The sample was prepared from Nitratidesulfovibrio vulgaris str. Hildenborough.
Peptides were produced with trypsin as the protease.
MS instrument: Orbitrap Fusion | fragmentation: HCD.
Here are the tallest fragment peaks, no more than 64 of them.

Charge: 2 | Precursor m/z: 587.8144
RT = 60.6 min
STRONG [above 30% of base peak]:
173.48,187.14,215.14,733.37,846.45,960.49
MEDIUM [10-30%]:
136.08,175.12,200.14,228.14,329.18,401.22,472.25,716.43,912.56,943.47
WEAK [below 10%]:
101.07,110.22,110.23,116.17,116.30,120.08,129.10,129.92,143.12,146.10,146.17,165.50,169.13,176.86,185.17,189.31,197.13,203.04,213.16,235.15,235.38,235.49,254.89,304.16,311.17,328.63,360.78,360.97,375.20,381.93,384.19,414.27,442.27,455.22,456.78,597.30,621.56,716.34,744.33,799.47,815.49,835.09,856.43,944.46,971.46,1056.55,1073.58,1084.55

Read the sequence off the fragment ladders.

The precursor has m/z 587.8144 and charge 2+, which gives a neutral mass of 1173.614 Da.

The y series goes from the C-terminus, and its starting value is water plus a proton (19.018):
y1 175.12: +156.10 = R
y2 304.16: +129.04 = E
y3 401.22: +97.06 = P
y4 472.25: +71.03 = A
y6 733.37: +261.12 = a gap that fits F + N (order open)
y7 846.45: +113.08 = L/I
y8 960.49: +114.04 = N
y9 1073.58: +113.09 = L/I
Gap between the last y ion and the whole peptide (MH+): 101.04 = T

b ladder (N-terminus first), start = proton (1.007):
b2 215.14: +214.13 = a gap that fits L/I + T (order open)
b3 329.18: +114.04 = N
b4 442.27: +113.09 = L/I

Sequence with mass gaps: TLNL(261.12 Da)APER. Leu and Ile weigh the same, so both are written L.

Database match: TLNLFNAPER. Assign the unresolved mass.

261.12 Da is FN, whose residues add up to 261.111.
The whole peptide comes to 1173.614 Da, against 1173.614 measured.

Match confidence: confident, 99%
Fragment assignments: 175.12: y1, 304.16: y2, 401.22: y3, 472.25: y4, 733.37: y6, 846.45: y7, 960.49: y8, 1073.58: y9, 215.14: b2, 329.18: b3, 442.27: b4, 384.19: y3-17, 455.22: y4-17, 716.34: y6-17, 943.47: y8-17, 1056.55: y9-17, 197.13: b2-18, 311.17: b3-18, 187.14: a2, 414.27: a4, 200.14: int LN-28, 228.14: int LN, 375.20: int NLF, 120.08: immonium F